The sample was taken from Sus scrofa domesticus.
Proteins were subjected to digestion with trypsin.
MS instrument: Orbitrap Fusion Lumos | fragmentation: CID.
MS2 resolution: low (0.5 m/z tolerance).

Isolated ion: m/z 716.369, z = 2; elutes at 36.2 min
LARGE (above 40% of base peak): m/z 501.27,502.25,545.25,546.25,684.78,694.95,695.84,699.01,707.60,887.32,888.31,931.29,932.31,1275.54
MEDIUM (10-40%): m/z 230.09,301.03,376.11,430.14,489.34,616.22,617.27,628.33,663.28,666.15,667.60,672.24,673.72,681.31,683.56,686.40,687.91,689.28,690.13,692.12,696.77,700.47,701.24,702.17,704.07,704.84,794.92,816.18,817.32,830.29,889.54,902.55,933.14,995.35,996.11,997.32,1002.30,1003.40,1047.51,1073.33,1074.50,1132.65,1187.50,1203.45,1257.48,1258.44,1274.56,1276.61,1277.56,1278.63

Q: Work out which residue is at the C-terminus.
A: Residue: arginine (R).

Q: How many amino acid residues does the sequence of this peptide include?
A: 12 residues.

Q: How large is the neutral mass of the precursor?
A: First m/z − 1.00728, then × 2: 1430.723 Da.

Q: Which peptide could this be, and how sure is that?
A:
1) (tmt)-AEDAAEDAALAR (prob. 0.99)

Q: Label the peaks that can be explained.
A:
501.27,y5
931.29,b7
545.25,b3
887.32,y9
707.60,precursor-H2O^2
616.22,b4 or y6
1002.30,y10 or b8
1073.33,b9
816.18,b6 or y8
430.14,y4 or b2
1257.48,b11
301.03,b1

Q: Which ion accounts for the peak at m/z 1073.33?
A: The ion b9 accounts for m/z 1073.33: the first 9 residues (AEDAAEDAA), charge 1+.

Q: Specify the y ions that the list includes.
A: y5 and y9.